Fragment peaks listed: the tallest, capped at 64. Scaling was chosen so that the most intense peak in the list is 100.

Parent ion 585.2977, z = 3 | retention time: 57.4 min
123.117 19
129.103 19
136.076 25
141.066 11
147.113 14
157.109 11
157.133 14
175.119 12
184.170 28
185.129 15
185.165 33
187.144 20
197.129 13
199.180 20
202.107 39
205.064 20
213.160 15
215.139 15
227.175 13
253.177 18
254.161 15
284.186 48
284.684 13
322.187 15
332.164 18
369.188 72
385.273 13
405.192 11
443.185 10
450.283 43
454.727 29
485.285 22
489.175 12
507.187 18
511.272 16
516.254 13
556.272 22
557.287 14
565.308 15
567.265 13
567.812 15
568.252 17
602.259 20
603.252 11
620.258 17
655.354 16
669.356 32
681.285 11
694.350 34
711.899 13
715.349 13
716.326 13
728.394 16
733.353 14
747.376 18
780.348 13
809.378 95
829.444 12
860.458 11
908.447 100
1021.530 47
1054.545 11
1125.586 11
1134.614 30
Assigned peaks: {"y1 +K": 147.11, "y3 +FR": 450.28, "y4 +D": 565.31, "y5 +E": 694.35, "y6 +D": 809.38, "y6^2+": 405.19, "y7 +V": 908.45, "y7^2+": 454.73, "y8 +I": 1021.53, "y8^2+": 511.27, "y9 +L": 1134.61, "y9^2+": 567.81, "b2 +M[+15.9949]G": 205.06, "b5 +SNT": 507.19, "b7 +IL": 733.35, "y1-H2O": 129.10, "b2-CH4SO": 141.07, "b5-H2O": 489.18, "b6-CH4SO": 556.27, "b6-H2O": 602.26, "b7-CH4SO": 669.36, "b7-H2O": 715.35, "b7-NH3": 716.33, "b11-CH4SO": 1125.59, "int IV-CO": 185.17, "int TI-CO": 187.14, "int TI-H2O": 197.13, "int IL-CO": 199.18, "int IV": 213.16, "int TI": 215.14, "int IL": 227.18}
Top hit: M[+15.9949]GSNTILIVDEDFRK
Confidence: very high, 99%
Alternatives: none
Mods: oxidation on M1
Chemical formula: C75H124N20O26S
Cleavages seen: 10 of 14
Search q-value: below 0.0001
Taxon: Ectocarpus siliculosus

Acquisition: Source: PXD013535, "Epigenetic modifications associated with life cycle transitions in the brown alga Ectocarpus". Derived from Ectocarpus siliculosus. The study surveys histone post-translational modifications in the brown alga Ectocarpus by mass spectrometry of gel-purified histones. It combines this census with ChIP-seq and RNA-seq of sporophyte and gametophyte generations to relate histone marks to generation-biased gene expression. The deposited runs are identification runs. Conditions of this sample: strain: Ec32; material: histones from isolated nuclei; extract: acid-extracted histones, SDS-PAGE gel band, protease digest. Protease used: trypsin. Instrument = Q Exactive HF-X; fragmentation = HCD.